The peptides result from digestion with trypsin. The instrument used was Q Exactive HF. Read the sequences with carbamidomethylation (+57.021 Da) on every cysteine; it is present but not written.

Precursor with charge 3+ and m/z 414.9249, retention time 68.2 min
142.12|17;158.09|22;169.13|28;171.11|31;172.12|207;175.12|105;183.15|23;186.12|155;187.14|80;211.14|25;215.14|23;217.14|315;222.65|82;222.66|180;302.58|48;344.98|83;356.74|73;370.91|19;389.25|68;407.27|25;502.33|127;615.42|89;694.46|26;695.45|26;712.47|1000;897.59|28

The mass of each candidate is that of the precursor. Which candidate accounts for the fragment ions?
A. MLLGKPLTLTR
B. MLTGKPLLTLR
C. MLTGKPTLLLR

Answer: B (MLTGKPLLTLR).

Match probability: 99%
Identified fragments: 158.09 -> y1-17, 175.12 -> y1, 183.15 -> internal-PL-28, 186.12 -> y3-18(2+), 187.14 -> internal-LT-28, 211.14 -> internal-PL, 215.14 -> internal-LT, 217.14 -> a2, 356.74 -> y6(2+), 389.25 -> y3, 502.33 -> y4, 615.42 -> y5, 694.46 -> y6-18, 695.45 -> y6-17, 712.47 -> y6, 897.59 -> y8